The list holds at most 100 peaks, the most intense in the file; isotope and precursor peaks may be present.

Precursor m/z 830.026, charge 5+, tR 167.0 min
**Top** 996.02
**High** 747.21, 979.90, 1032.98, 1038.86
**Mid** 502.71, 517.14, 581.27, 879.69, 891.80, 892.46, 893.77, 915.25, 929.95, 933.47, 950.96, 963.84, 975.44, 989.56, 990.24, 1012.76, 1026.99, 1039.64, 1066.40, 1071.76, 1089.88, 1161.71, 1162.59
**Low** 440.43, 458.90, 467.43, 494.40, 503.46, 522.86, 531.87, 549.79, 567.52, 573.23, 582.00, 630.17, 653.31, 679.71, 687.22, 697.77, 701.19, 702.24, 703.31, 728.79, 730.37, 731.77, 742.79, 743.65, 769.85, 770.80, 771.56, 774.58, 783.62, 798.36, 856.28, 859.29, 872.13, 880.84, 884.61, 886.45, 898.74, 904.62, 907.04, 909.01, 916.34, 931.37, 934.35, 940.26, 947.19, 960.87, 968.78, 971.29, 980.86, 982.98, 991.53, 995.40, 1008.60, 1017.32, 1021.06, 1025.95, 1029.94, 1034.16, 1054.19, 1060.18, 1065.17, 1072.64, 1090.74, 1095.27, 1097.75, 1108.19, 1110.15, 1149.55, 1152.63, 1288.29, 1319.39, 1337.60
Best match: VMDRPGN(+0.98)YVEPTIVTGLDHDASIVHTETFAPILYVFK
Conf.: very weak, 35%
Also possible: VMDRPGNYVEPTIVTGLDHDASIVHTETFAPILYVFK at M+1 - very weak, 5%
The 1 Da shift has two readings: isotope or deamidation.
Measured neutral mass: 4145.094 Da
Assigned peaks (first sequence): 879.69 [y7]; 996.02 [y27(3+)]; 1038.86 [y28(3+)]; 1071.76 [y29(3+)]; 771.56 [b7]; 979.90 [b18(2+)]; 1066.40 [b29(3+)]; 1089.88 [b30(3+)]; 1032.98 [y28-H2O(3+) or y28-NH3(3+)]; 880.84 [y7+i]

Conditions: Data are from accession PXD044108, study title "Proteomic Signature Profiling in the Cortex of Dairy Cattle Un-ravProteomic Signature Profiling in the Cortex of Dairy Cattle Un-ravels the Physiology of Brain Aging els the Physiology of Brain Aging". Source organism: Bos taurus. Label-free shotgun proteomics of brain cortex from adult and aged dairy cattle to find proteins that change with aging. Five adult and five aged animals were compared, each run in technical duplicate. The sample: material: brain cortex; health: healthy; treatment: adult (7-12 years). The sample was digested using trypsin. Setup: LTQ Orbitrap, CID. The fragment scans are low resolution (about ±0.5 m/z).